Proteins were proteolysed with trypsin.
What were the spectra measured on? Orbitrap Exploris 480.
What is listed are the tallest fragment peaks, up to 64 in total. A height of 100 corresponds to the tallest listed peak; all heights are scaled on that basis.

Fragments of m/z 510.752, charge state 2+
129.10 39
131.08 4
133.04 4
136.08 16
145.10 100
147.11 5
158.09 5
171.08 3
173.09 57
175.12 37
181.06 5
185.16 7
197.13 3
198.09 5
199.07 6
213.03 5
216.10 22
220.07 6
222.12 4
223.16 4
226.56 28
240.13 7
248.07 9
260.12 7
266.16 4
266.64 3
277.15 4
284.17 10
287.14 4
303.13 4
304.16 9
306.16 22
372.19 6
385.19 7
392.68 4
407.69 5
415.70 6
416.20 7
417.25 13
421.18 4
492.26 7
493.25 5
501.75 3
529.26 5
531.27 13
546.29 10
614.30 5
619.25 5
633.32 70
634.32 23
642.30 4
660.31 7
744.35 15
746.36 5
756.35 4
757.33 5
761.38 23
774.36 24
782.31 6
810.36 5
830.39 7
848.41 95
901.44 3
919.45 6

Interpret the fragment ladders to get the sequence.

From precursor m/z 510.752 and charge 2+, the neutral mass comes to 1019.489 Da.

Starting from water plus a proton (19.018), the y series reads from the C-terminus:
y1 175.12: +156.10 = R
y2 304.16: +129.04 = E
y3 417.25: +113.09 = L/I
y4 546.29: +129.04 = E
y5 633.32: +87.03 = S
y6 761.38: +128.06 = Q
y7 848.41: +87.03 = S
y8 919.45: +71.04 = A
Last y -> MH+ (whole peptide): 101.05 = T

Series: b; read from: N-terminus; start: a proton (1.007):
b2 173.09: +172.08 = tentatively A + T, order unknown
b3 260.12: +87.03 = S

It matches TASQSEIER, which is 1019.488 Da by calculation. The masses do not tell L from I, so that choice is not read from the ladders.

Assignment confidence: 0.99
Peaks accounted for: 145.10 a2; 158.09 y1-NH3; 173.09 b2; 175.12 y1; 198.09 SQ-H2O internal; 216.10 SQ internal; 260.12 b3; 287.14 y2-NH3; 303.13 SQS internal; 304.16 y2; 372.19 y6-H2O²⁺; 415.70 y7-H2O²⁺; 416.20 y7-NH3²⁺; 417.25 y3; 501.75 precursor-H2O²⁺; 529.26 y4-NH3; 546.29 y4; 633.32 y5; 744.35 y6-NH3; 761.38 y6; 830.39 y7-H2O; 848.41 y7; 901.44 y8-H2O; 919.45 y8